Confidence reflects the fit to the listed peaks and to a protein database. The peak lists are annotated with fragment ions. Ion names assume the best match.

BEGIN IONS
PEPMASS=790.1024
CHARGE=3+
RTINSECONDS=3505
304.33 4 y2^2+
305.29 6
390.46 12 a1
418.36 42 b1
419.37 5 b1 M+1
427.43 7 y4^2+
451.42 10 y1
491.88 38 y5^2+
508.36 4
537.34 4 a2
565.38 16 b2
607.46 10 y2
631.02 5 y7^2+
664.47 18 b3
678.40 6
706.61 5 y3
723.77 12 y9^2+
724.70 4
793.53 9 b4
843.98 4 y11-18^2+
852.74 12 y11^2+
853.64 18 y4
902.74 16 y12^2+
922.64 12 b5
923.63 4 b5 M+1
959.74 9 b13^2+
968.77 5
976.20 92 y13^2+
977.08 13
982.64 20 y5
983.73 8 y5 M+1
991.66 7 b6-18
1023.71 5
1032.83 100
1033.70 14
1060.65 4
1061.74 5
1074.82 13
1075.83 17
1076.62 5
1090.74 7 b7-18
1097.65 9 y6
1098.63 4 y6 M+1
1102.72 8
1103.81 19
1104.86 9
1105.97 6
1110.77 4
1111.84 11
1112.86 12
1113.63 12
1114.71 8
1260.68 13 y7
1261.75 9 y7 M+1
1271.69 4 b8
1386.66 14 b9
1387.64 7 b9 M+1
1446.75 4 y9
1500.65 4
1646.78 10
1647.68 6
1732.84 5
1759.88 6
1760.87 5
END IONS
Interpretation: (+304.21)-IFVEESVYDEFVRK(+304.21) [0.99]
Theoretical neutral mass: 2367.2936 Da; Precursor mass error: -3.5 ppm; Explained intensity: 59%; Bonds covered: 12 of 13; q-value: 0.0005; From protein: Aldehyde dehydrogenase 1A1 (Aldh1a1, P51647); Observed mass: 2367.285 Da; Order not fixed by the main ion series: S6-V7

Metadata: Source organism: Rattus rattus. The sample: material: INS-1E insulinoma cells; strain: INS-1E. Proteins were digested with trypsin. Spectra were acquired by CID fragmentation; the instrument was LTQ Orbitrap Velos. Expect fragment mass errors of up to 0.5 m/z.